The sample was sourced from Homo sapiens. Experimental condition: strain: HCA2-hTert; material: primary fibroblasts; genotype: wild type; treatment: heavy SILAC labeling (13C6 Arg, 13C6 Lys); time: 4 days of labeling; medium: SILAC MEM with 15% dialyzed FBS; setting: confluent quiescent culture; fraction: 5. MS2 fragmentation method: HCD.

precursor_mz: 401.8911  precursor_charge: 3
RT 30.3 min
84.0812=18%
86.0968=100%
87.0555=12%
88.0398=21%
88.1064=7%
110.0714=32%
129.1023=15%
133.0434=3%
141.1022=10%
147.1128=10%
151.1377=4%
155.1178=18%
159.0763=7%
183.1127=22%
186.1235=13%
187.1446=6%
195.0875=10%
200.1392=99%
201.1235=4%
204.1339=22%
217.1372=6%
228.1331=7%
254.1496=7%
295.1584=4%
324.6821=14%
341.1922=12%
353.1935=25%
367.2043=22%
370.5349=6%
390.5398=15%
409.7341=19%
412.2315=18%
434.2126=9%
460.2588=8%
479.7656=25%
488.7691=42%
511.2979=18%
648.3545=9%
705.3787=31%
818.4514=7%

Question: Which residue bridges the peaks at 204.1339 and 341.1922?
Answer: The gap comes to 137.0583. The residue that fits is histidine (H), residue mass 137.0589.

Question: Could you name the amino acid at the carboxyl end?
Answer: It is lysine (K).

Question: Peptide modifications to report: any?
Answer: Nope.

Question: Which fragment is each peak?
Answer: 86.0968 is imm(L/I), 200.1392 is a2, 488.7691 is y10++, 110.0714 is imm(H), 705.3787 is y7, 353.1935 is y7++, 479.7656 is y10-H2O++, 204.1339 is y2, 409.7341 is y8++, 84.0812 is imm(K-NH3), 511.2979 is y5, 412.2315 is y4, 129.1023 is y1-H2O, 324.6821 is y6++, 186.1235 is y2-H2O, 87.0555 is a1, 341.1922 is y3, 147.1128 is y1, 195.0875 is int GH, 648.3545 is y6, 460.2588 is y9++, 159.0763 is int GT, 228.1331 is b2

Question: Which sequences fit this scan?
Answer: NIGTIGHVAHGK
Certainty: very strong

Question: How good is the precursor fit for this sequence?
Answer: The calculated m/z comes out at 401.8913, for an error of -0.4 ppm.